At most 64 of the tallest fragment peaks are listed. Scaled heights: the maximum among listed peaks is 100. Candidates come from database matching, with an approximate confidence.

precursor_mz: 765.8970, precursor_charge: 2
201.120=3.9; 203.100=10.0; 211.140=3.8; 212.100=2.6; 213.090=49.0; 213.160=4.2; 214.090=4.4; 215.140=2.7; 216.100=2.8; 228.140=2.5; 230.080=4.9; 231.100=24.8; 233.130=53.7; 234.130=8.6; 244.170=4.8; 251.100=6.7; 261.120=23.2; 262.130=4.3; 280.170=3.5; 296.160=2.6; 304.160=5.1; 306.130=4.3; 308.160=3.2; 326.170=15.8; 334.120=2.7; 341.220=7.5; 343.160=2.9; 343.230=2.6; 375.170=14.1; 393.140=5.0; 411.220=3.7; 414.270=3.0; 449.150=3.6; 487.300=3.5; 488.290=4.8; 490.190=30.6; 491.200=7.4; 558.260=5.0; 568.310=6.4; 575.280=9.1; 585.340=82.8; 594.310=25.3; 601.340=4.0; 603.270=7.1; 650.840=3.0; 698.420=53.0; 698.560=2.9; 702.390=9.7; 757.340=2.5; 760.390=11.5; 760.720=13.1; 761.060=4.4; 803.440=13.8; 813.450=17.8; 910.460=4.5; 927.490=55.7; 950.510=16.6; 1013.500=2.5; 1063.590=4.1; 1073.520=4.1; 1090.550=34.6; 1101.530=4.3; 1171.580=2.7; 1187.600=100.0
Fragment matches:
304.160	y2
488.290	y4
585.340	y5
698.420	y6
813.450	y7
927.490	y8
1090.550	y9
1187.600	y10
594.310	y10++
650.840	y11++
231.100	b2
568.310	y5-NH3
910.460	y8-NH3
1073.520	y9-NH3
213.090	b2-H2O
326.170	b3-H2O
203.100	a2
215.140	int(TI)
343.160	int(NDL)
393.140	int(YND)
490.190	int(PYND)
ID: ETIPYNDLPALER - 99%
Calculated mass: 1529.7726 Da
Precursor error: +4.5 ppm
Cleavages seen: 9 of 12
Source protein: Ornithine aminotransferase, mitochondrial (Oat, P04182)
Position in protein: 205-217
Organism: Rattus norvegicus
Precursor neutral mass: 1529.779 Da
Peptide ends: one end was not made by the enzyme

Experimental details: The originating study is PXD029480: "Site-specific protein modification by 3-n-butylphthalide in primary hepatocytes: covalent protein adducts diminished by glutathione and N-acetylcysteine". Species sampled: Rattus norvegicus. For digestion, trypsin was used. Instrument | Q Exactive HF-X.